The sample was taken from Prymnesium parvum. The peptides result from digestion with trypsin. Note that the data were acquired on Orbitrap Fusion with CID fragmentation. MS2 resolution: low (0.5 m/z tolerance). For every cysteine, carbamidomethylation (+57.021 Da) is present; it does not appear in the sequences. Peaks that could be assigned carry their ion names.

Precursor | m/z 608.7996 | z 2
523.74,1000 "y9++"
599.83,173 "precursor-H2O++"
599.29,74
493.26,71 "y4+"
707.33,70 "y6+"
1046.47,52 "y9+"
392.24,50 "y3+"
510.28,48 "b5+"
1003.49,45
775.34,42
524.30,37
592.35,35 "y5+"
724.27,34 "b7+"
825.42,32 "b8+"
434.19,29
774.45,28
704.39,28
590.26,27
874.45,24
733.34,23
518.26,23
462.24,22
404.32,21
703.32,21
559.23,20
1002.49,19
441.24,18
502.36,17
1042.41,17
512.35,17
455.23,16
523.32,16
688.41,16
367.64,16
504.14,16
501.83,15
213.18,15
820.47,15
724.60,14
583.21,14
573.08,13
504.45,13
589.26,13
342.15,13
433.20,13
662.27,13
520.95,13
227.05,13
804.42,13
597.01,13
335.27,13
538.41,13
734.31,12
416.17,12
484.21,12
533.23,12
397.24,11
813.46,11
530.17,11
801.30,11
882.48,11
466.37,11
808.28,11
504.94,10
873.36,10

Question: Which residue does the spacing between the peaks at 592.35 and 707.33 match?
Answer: Spacing 114.98 -> aspartate (D), residue mass 115.03.

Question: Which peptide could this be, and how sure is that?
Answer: VAPELDVTGCR
ID confidence: 99%

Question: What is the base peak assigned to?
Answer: The ion observed at m/z 523.74 is y9++. It represents the last 9 residues (PELDVTGCR), charge 2+.